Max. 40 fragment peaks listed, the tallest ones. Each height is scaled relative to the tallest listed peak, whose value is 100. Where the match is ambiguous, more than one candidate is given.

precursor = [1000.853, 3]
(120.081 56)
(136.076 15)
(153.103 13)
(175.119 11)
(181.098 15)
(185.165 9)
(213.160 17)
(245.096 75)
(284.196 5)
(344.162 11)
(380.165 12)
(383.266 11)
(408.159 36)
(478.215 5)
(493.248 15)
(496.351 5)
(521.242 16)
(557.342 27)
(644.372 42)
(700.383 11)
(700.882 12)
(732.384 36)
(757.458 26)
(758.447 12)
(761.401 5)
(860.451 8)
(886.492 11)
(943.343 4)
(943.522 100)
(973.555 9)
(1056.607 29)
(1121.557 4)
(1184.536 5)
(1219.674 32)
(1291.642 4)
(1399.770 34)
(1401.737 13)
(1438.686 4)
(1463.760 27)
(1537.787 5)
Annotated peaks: 175.119 y1 +R; 557.342 y5; 644.372 y6 +S; 757.458 y7 +I; 943.522 y9 +GE; 1056.607 y10 +I; 1219.674 y11 +Y; 1463.760 y13 +PM(ox); 732.384 y13^2; 213.160 b2 +LV; 383.266 b4 +IG; 496.351 b5 +L; 973.555 b9; 1537.787 b14; 700.383 y13-64^2; 185.165 a2; 245.096 internal PM(ox); 284.196 internal IGL; 344.162 internal VPM(ox); 408.159 internal PM(ox)Y; 478.215 internal GLFC(cam); 521.242 internal PM(ox)YI; 120.081 Imm-F; 136.076 Imm-Y; 700.882 y13-64^2 M+1
Top candidate: LVIGLFC(cam)GLC(cam)TGFVPM(ox)YIGEISPTALR
How sure: confident, 99%
PTMs: carbamidomethylation on C7, carbamidomethylation on C10 and oxidation on M16
Explained intensity: 79%
Precursor neutral mass: 2999.537 Da

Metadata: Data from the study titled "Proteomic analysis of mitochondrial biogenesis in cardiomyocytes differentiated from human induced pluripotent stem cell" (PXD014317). Species listed for the study: Homo sapiens and Mus musculus. Experimental condition: material: iPSC-derived cardiomyocytes; time: day 17 of differentiation; extract: mitochondria-enriched protein extract. Proteins were digested with trypsin. Source instrument: Q Exactive.